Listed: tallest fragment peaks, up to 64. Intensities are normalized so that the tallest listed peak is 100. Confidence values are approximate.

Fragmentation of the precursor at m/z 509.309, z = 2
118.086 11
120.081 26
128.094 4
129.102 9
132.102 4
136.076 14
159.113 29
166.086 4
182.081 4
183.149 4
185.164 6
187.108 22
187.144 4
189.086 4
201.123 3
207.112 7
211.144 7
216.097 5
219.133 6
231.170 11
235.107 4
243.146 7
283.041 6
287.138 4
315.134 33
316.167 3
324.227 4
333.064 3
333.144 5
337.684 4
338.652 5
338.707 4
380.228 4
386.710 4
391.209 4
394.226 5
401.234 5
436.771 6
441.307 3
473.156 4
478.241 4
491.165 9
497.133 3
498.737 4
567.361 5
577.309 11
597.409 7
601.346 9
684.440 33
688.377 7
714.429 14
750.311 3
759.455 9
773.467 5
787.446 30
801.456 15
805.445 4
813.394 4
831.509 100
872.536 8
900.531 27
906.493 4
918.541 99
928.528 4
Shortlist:
1. VSFSRPLLV, probability 99%
Mods: none; Calculated monoisotopic mass: 1016.6019 Da; Explained intensity: 66%; Backbone bonds with an ion: 8 of 8; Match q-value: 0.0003; Protein: Geranylgeranyl transferase type-2 subunit alpha (RABGGTA, Q92696); Protein positions: 259-267; Measured neutral mass: 1016.603 Da
Matched peaks:
mz,ion
118.086,y1
231.170,y2
441.307,y4
597.409,y5
684.440,y6
831.509,y7
918.541,y8
187.108,b2
577.309,b5
337.684,b6++
787.446,b7
394.226,b7++
900.531,b8
316.167,b3-H2O
159.113,a2
759.455,a7
872.536,a8
183.149,int PL-CO
207.112,int SF-CO
211.144,int PL
235.107,int SF
324.227,int PLL
391.209,int FSR
478.241,int SFSR
120.081,F immonium

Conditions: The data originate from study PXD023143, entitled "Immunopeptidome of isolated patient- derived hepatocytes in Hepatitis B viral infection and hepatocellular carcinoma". The sample was sourced from Homo sapiens. Recorded for this sample: extract: HLA-I bound peptides (immunoprecipitation). The peptides under study were measured in the absence of a protease digestion step. Recorded with HCD fragmentation (instrument: Orbitrap Fusion Lumos).